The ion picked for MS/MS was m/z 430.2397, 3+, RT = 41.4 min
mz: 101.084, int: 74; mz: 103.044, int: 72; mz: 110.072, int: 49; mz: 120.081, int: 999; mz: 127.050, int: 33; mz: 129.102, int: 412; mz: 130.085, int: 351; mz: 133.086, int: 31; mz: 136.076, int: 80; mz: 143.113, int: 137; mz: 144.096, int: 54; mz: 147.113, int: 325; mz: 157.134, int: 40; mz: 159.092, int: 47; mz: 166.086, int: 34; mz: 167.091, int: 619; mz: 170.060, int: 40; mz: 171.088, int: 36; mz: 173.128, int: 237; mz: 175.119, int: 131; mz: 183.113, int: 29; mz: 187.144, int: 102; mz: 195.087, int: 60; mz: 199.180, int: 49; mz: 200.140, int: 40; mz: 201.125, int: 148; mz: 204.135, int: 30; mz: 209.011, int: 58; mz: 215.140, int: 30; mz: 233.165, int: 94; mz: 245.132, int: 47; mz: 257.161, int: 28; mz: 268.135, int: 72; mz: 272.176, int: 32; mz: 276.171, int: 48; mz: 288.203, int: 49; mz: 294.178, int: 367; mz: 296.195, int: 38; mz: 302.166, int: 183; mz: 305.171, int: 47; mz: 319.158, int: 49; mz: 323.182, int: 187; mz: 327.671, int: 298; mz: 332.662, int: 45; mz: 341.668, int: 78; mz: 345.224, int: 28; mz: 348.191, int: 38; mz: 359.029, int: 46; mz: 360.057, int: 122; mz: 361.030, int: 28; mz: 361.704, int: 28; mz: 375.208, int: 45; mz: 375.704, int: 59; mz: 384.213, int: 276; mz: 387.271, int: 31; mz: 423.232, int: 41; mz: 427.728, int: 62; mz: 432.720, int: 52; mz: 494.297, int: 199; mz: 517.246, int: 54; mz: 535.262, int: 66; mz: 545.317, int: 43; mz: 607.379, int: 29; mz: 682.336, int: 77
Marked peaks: 110.07 imm(H), 120.08 imm(F), 129.10 y1-18, 130.09 y1-17, 147.11 y1, 167.09 a1, 204.14 y3(2+), 268.14 b4(2+), 276.17 y2-18, 294.18 y2, 305.17 b2-18, 323.18 b2, 332.66 b5-18(2+), 341.67 b5(2+), 348.19 internal FIS, 432.72 b7-18(2+), 494.30 y4, 517.25 b4-18, 535.26 b4, 607.38 y5, 682.34 b5
Best candidate: H(cam)KPDFISLFK
How sure: weak, 50%
Lower-ranked matches: (cam)-HKPDFISLFK - weak, 40%
The site of the modification is ambiguous.
Protein's organism: Homo sapiens
Measured neutral mass: 1287.697 Da

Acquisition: Sample source (organism): Homo sapiens. Sample details: strain: U2OS; material: cells; genotype: stable expression of 3xFlag-tagged C3orf33; treatment: anti-Flag affinity purification; medium: DMEM high glucose with 10% FBS; extract: anti-Flag bead eluate (3xFlag peptide competition). The enzyme used for digestion was trypsin. Instrument: Q Exactive.